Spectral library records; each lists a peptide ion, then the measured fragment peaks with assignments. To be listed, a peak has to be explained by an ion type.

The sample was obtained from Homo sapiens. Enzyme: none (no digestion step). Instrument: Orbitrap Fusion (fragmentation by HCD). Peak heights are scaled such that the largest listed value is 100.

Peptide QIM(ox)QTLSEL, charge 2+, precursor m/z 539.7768
• 84.044 = 26 E-18 immonium
• 86.096 = 100 L/I immonium
• 101.071 = 10 a1
• 102.055 = 32 E immonium
• 132.102 = 54 y1
• 187.144 = 6 int TL-28
• 189.087 = 13 int SE-28
• 197.128 = 22 int TL-18
• 199.071 = 17 int SE-18
• 214.155 = 4 a2
• 215.139 = 5 int TL
• 217.082 = 29 int SE
• 224.140 = 4 b2-18
• 242.150 = 5 b2
• 243.134 = 37 y2-18
• 261.145 = 13 y2
• 276.102 = 8 int M(ox)Q
• 325.187 = 4 b3-64
• 330.166 = 8 y3-18
• 348.176 = 17 y3
• 359.138 = 10 int M(ox)QT-18
• 371.175 = 7 b3-18
• 372.159 = 15 b3-17
• 377.148 = 6 int M(ox)QT
• 389.186 = 8 b3
• 500.217 = 4 b4-17
• 517.243 = 4 b4
• 530.770 = 12 precursor-18^2+
• 600.281 = 12 b5-18
• 601.267 = 8 b5-17
• 618.291 = 17 b5
• 713.363 = 18 b6-18
• 731.375 = 38 b6
• 800.395 = 19 b7-18
• 818.406 = 20 b7
• 929.437 = 11 b8-18
• 947.448 = 24 b8
P(correct): 99%

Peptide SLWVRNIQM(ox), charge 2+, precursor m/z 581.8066
• 86.096 = 100 L/I immonium
• 159.092 = 36 W immonium
• 166.053 = 30 y1
• 173.128 = 33 a2
• 201.123 = 10 b2
• 277.086 = 7 y2-17
• 294.112 = 14 y2
• 387.203 = 8 b3
• 481.748 = 31 y7^2+
• 573.293 = 16 precursor-17^2+
• 642.374 = 9 b5
• 677.340 = 17 y5
• 712.412 = 6 y6-64
• 756.411 = 7 b6
• 776.408 = 25 y6
• 841.502 = 7 a7
• 869.501 = 21 b7
• 898.490 = 15 y7-64
• 962.488 = 24 y7
• 997.557 = 31 b8
P(correct): 99%

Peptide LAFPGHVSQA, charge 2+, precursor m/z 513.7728
• 84.044 = 10 Q-17 immonium
• 86.096 = 88 L/I immonium
• 90.055 = 4 y1
• 101.071 = 8 Q immonium
• 110.071 = 29 H immonium
• 120.081 = 100 F immonium
• 157.133 = 40 a2
• 185.128 = 50 b2
• 195.088 = 6 int GH
• 200.103 = 4 y2-18
• 201.087 = 5 y2-17
• 209.140 = 6 int HV-28
• 218.114 = 4 y2
• 237.134 = 8 int HV
• 292.141 = 28 int PGH
• 294.156 = 5 int GHV
• 332.197 = 18 b3
• 339.664 = 4 y7-17^2+
• 348.177 = 4 y7^2+
• 391.209 = 21 int PGHV
• 413.199 = 3 y8-17^2+
• 421.712 = 44 y8^2+
• 439.209 = 6 int FPGH
• 460.239 = 5 b9-18^2+
• 469.249 = 11 b9^2+
• 478.241 = 6 int PGHVS
• 505.260 = 6 precursor-17^2+
• 541.273 = 5 y5
• 598.295 = 4 y6
• 606.300 = 8 int PGHVSQ
• 678.323 = 8 y7-17
• 695.347 = 92 y7
• 842.415 = 38 y8
• 913.453 = 10 y9
P(correct): 99%

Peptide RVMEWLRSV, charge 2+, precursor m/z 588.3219
• 84.044 = 16 E-18 immonium
• 86.096 = 100 L/I immonium
• 112.086 = 44 R-17 immonium
• 159.091 = 59 W immonium
• 456.271 = 35 int WLR
• 486.264 = 23 b7^2+
• 488.264 = 18 a4
• 499.234 = 25 b4-17
• 516.259 = 64 b4
• 579.807 = 72 precursor-17^2+
• 660.382 = 32 y5
• 674.341 = 34 a5
• 702.339 = 48 b5
• 787.427 = 22 a6
• 815.425 = 27 b6
• 920.464 = 31 y7
• 1019.533 = 26 y8
P(correct): 99%

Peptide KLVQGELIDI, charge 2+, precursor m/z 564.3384
• 84.044 = 21 E-18 immonium
• 84.081 = 48 K-17 immonium
• 86.097 = 100 L/I immonium
• 101.071 = 8 Q immonium
• 102.055 = 11 E immonium
• 132.102 = 39 y1
• 229.119 = 9 y2-18
• 247.129 = 36 y2
• 342.203 = 4 y3-18
• 469.314 = 5 b4
• 498.789 = 10 b9^2+
• 655.380 = 10 b6
• 768.461 = 23 b7
• 881.545 = 47 b8
• 886.496 = 12 y8
• 996.571 = 26 b9
P(correct): 99%